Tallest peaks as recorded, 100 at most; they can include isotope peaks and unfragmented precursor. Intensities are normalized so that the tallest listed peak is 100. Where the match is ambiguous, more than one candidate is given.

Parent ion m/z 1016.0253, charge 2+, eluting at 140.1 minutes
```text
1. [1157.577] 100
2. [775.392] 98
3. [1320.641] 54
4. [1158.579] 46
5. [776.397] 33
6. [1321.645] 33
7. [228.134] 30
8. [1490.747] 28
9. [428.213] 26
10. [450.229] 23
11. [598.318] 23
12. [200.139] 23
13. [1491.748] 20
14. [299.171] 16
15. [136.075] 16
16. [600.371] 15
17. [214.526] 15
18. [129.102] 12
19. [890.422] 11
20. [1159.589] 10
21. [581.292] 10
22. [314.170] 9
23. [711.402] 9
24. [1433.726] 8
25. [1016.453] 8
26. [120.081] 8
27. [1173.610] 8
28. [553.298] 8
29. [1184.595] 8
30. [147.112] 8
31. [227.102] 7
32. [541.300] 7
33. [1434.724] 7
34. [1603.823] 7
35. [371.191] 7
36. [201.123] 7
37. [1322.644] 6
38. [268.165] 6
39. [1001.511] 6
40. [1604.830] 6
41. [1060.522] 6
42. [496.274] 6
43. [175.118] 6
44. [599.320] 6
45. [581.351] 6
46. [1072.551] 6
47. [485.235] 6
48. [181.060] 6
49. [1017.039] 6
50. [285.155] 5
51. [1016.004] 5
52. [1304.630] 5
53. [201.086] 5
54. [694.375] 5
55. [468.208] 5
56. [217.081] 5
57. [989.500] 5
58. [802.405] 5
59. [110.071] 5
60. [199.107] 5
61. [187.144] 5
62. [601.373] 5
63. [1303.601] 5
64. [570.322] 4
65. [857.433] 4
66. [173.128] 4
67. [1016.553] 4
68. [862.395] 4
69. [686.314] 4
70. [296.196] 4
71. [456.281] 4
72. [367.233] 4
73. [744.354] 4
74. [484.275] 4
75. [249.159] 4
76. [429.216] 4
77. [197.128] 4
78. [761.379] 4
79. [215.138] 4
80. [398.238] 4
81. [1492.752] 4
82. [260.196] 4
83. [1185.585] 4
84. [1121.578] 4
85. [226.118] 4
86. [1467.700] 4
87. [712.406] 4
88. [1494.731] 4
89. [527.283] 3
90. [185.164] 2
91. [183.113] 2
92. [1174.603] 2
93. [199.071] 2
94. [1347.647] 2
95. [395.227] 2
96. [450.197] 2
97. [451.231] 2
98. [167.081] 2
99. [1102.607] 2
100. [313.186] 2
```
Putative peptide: NIAELGIYPAVDPLDSTSR
Certainty: 0.99
Mods: none
Elemental formula: C89H143N23O31
Theoretical neutral mass: 2030.0320 Da
Mass error: +2.0 ppm
Intensity explained: 71%
Cleavages seen: 12 of 18
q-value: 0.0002
Order not shown by the fragments: N1-I2, A10-V11, P13-D15, S16-S18
Ions assigned: 1157.577 y11 | 775.392 y7 | 1320.641 y12 | 1158.579 y11 isotope | 776.397 y7 isotope | 1321.645 y12 isotope | 228.134 b2 | 1490.747 y14 | 428.213 b4 | 450.229 y4 | 598.318 b6 | 200.139 a2 | 1491.748 y14 isotope | 299.171 b3 | 136.075 Imm-Y | 890.422 y8 | 1159.589 y11 2nd isotope | 581.292 b6-NH3 | 314.170 internal IAE | 711.402 b7 | 1433.726 y13 | 541.300 b5 | 1434.724 y13 isotope | 1603.823 y15 | 371.191 internal AELG | 1322.644 y12 2nd isotope | 268.165 internal PAV | 1604.830 y15 isotope | 1060.522 y10 | 175.118 y1 | 599.320 b6 isotope | 201.086 internal AE | 694.375 b7-NH3 | 1303.601 y12-NH3 | 570.322 a6 | 857.433 b8-NH3 | 429.216 b4 isotope | 1492.752 y14 2nd isotope | 712.406 b7 isotope | 451.231 y4 isotope

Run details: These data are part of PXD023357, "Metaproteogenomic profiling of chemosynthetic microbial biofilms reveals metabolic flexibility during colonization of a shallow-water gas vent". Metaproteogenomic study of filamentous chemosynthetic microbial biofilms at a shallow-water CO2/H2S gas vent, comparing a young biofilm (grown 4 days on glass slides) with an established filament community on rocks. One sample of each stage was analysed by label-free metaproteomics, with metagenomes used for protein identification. Recorded for this sample: organism: microbial mat metagenome (Epsilon- and Gammaproteobacteria); material: filamentous microbial biofilm; setting: shallow-water marine gas vent, about 3 m depth; extract: total protein, Laemmli buffer and urea, in-gel trypsin digest; method: label-free nanoLC-MS/MS, C18, Q Exactive HF, data-dependent acquisition. Proteins were subjected to digestion with trypsin.